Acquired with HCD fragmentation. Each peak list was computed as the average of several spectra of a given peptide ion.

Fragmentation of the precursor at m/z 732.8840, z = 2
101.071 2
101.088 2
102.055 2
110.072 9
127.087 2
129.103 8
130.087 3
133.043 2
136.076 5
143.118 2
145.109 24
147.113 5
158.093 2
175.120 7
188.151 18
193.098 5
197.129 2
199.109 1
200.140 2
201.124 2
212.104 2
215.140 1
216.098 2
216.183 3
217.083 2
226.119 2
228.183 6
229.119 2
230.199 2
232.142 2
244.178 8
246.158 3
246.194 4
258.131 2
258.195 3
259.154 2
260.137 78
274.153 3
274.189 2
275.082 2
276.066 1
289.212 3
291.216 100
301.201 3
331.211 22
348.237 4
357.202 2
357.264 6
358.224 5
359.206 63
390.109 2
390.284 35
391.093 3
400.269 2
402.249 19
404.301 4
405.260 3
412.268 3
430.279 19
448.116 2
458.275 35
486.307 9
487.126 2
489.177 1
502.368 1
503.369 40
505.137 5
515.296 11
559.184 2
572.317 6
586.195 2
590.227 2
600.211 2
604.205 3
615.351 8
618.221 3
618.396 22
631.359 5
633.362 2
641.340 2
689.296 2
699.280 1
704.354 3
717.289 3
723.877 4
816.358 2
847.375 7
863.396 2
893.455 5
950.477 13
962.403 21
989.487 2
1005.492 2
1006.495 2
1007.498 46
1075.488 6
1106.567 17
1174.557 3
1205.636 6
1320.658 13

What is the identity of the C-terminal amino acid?
K (lysine).

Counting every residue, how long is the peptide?
It contains 11 residues.

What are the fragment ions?
133.043  Imm-C(cam)
145.109  intact tag
201.124  internal DL-CO
229.119  internal DL
232.142  a1
260.137  b1
274.189  y1-NH3
275.082  internal GGC(+57.02)
276.066  internal C(+57.02)D
291.216  y1
331.211  a2
359.206  b2
390.109  internal GGC(+57.02)D
390.284  y2
391.093  internal C(+57.02)DD
430.279  a3
448.116  internal GC(+57.02)DD
458.275  b3
503.369  y3
515.296  b4
572.317  b5
618.396  y4
723.877  parent-H2O²⁺
847.375  b7
893.455  y6
950.477  y7
962.403  b8
989.487  y8-H2O
1007.498  y8
1075.488  b9
1106.567  y9
1174.557  b10
1205.636  y10

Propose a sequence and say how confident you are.
  (+144.10)-DVVGGC(+57.02)DDLVK(+144.10), firm, 99%

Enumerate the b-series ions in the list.
b1, b2, b3, b4, b5, b7, b8, b9 and b10.

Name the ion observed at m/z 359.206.
mz=359.206; ion=b2; description=the first 2 residues (DV), charge 1+